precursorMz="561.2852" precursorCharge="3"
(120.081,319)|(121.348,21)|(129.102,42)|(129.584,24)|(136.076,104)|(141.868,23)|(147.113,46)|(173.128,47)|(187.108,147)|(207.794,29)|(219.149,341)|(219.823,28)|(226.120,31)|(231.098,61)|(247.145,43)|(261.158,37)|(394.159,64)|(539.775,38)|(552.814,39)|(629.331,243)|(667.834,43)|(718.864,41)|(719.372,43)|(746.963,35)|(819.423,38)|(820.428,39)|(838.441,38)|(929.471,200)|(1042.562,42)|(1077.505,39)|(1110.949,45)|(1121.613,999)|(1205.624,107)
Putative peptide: FVTEYLGN[Deamidated]KPGDVNK
Confidence in the match: 0.95
Formula: C76H116N18O25
Error: -1.3 ppm
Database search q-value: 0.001
Protein: Isoleucine--tRNA ligase, cytoplasmic (LOC113503469, A0A7E5WKN8)
Location: 1194-1208
Neutral mass: 1680.834 Da
Residues whose order the peaks leave open: F1-V2, G7-K9, P10-V13
Marked peaks:
mz,ion
219.149,a2
120.081,Imm-F
629.331,y6
929.471,y9
1205.624,y11
136.076,Imm-Y
231.098,internal TE
147.113,y1
667.834,y12^2+
247.145,b2
1042.562,y10
129.102,y1-H2O
261.158,y2

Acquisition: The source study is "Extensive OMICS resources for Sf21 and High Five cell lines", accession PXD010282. Species listed for the study: Spodoptera frugiperda and Trichoplusia ni. The digest was prepared with trypsin. These are deconvoluted peaks, so an ion of higher charge, the precursor included, can appear at its 1+ m/z.